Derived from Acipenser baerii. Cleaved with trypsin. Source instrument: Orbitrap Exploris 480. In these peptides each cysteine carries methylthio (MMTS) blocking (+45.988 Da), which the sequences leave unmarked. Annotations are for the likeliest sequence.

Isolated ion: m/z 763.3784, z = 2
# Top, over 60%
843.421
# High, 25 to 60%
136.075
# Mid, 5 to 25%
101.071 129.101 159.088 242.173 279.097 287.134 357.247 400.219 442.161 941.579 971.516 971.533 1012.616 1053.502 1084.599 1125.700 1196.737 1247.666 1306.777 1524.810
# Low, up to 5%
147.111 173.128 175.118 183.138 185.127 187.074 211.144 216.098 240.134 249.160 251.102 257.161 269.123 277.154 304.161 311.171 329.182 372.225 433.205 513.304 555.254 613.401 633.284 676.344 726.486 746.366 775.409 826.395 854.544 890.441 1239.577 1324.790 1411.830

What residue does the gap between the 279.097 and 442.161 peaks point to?
The spacing comes out at 163.064. That corresponds to tyrosine (Y), residue mass 163.063.

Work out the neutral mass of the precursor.
1524.742 Da, obtained as 2 × (m/z − 1.00728).

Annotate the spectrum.
175.118 = y1 +R | 304.161 = y2 +E | 433.205 = y3 +E | 633.284 = y5 +AE | 746.366 = y6 +I | 843.421 = y7 +P | 971.516 = y8 +K | 1084.599 = y9 +L | 1247.666 = y10 +Y | 279.097 = b2 +YD | 442.161 = b3 +Y | 287.134 = y2-NH3 | 826.395 = y7-NH3 | 251.102 = a2 | 185.127 = internal IA | 211.144 = internal PI | 249.160 = internal YL-CO | 277.154 = internal YL | 136.075 = imm(Y)

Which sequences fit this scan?
YDYLKPIAEEER (confidence 99%)
Likely interfering peptide: LSQALASQLQKPIK (2+), giving 147.111 = y1 | 329.182 = b3 | 357.247 = y3 | 400.219 = b4 | 513.304 = b5 | 613.401 = y5 | 726.486 = y6 | 854.544 = y7 | 941.579 = y8 | 1012.616 = y9 | 1125.700 = y10 | 1196.737 = y11 | 1324.790 = y12 | 1411.830 = y13